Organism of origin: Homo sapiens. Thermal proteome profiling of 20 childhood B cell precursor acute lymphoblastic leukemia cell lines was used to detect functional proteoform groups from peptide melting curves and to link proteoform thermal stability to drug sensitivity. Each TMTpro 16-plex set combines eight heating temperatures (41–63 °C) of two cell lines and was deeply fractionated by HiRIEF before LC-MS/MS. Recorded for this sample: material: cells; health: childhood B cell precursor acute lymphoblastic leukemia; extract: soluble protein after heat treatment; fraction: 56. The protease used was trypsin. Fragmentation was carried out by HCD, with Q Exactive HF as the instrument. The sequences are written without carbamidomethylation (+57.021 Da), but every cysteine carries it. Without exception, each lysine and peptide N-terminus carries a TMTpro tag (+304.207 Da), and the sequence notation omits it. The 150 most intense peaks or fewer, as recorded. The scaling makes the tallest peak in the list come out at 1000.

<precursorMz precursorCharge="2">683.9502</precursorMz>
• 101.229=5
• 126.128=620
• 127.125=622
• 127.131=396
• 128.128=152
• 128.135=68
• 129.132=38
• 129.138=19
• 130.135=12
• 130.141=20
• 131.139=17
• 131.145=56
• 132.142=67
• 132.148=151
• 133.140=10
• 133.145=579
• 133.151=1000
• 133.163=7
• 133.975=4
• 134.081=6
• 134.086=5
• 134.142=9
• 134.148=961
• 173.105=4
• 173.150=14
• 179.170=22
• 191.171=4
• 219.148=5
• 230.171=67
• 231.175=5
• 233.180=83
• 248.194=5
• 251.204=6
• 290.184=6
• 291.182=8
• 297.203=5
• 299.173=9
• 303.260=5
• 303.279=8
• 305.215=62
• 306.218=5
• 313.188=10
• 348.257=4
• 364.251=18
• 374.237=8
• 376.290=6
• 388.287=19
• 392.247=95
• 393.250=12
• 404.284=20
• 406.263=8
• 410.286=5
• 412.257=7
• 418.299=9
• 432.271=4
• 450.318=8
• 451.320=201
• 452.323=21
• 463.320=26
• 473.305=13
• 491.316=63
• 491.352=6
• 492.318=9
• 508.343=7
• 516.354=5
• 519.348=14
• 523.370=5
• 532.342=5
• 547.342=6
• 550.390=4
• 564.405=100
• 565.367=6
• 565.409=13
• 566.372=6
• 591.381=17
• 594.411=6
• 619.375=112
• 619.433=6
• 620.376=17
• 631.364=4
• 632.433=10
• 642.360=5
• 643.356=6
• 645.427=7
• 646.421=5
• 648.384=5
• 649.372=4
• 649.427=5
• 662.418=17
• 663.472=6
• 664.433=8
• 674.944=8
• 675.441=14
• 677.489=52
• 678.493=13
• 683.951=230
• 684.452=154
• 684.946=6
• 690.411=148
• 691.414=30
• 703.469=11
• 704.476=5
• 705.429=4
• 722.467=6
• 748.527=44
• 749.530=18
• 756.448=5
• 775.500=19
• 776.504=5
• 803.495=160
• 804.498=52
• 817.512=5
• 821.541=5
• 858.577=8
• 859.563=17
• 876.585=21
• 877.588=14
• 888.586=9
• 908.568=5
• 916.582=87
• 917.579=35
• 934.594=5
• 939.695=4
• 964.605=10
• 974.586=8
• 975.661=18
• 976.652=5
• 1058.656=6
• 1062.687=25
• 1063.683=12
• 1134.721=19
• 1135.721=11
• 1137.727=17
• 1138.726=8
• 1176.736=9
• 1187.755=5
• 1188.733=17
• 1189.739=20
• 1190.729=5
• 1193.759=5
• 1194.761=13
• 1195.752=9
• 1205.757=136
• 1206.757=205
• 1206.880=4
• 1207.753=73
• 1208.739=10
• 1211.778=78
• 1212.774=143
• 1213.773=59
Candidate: SVQALIK
How sure: 99%
Chemical formula: C50[13C]14H113N11[15N]4O16; Theoretical neutral mass: 1365.8841 Da; Intensity explained: 82%; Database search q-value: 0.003; Residues the ladder does not order: none
Interpreted peaks: y1 451.320 | y2 564.405 | y3 677.489 | y4 748.527 | y5 876.585 | y6 975.661 | b1 392.247 | b2 491.316 | b3 619.375 | b4 690.411 | b5 803.495 | b6 916.582 | y5-NH3 859.563 | b2-H2O 473.305 | a1 364.251 | a2 463.320 | a3 591.381 | a4 662.418 | a5 775.500 | a6 888.586 | parent-H2O^2 674.944 | parent-NH3^2 675.441 | parent^2 683.951 | VQA internal 299.173 | QAL internal 313.188 | VQAL internal 412.257 | tag ion 305.215 | reporter 126.128 | reporter 127.125 | reporter 127.131 | reporter 128.128 | reporter 128.135 | reporter 129.132 | reporter 129.138 | reporter 130.135 | reporter 130.141 | reporter 131.139 | reporter 131.145 | reporter 132.142 | reporter 132.148 | reporter 133.140 | reporter 133.145 | reporter 133.151 | reporter 134.142 | reporter 134.148 | tag ion 13C 306.218 | b1 13C 393.250 | y1 13C 452.323 | b2 13C 492.318 | y2 13C 565.409 | b3 13C 620.376 | y3 13C 678.493 | parent^2 13C 684.452 | b4 13C 691.414 | y4 13C 749.530 | a5 13C 776.504 | b5 13C 804.498 | y5 13C 877.588 | b6 13C 917.579